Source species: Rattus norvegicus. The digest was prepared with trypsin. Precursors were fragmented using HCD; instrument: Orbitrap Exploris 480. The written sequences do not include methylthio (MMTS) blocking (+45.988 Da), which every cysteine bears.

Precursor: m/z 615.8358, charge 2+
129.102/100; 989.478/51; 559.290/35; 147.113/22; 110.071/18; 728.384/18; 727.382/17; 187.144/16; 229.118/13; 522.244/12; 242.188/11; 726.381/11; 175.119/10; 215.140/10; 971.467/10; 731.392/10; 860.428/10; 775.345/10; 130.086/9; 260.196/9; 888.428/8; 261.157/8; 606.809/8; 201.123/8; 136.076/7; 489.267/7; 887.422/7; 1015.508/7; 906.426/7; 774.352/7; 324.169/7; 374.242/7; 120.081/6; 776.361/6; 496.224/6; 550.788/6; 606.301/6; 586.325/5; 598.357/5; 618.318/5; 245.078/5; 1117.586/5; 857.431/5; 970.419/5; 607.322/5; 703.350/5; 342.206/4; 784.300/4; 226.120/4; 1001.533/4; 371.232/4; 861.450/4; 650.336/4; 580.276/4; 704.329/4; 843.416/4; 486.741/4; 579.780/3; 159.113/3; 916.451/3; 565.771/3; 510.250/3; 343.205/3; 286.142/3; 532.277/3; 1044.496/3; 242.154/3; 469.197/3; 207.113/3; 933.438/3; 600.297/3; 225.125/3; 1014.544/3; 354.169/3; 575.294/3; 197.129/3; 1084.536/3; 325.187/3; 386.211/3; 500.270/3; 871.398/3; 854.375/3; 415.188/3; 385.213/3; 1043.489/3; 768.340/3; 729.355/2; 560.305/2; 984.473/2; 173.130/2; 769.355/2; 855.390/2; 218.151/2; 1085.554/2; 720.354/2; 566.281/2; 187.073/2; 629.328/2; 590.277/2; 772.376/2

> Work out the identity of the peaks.
129.102 y1-H2O | 989.478 y8 | 559.290 y9++ | 147.113 y1 | 242.188 b2 | 971.467 y8-H2O | 731.392 y6 | 860.428 y7 | 130.086 y1-NH3 | 261.157 y2 | 489.267 y4 | 374.242 y3 | 618.318 y5 | 1117.586 y9 | 857.431 b7 | 607.322 parent-NH3++ | 371.232 b3 | 843.416 y7-NH3 | 600.297 y5-H2O | 1084.536 b9 | 500.270 b4

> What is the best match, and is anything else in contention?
{"IKEELEDLNK": 0.99}

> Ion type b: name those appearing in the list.
b2, b3, b4, b7 and b9.

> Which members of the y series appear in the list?
y1, y2, y3, y4, y5, y6, y7, y8 and y9.

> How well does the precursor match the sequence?
The computed m/z is 615.8324; the error is therefore +5.5 ppm.

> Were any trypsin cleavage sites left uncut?
It contains 1, located after K2.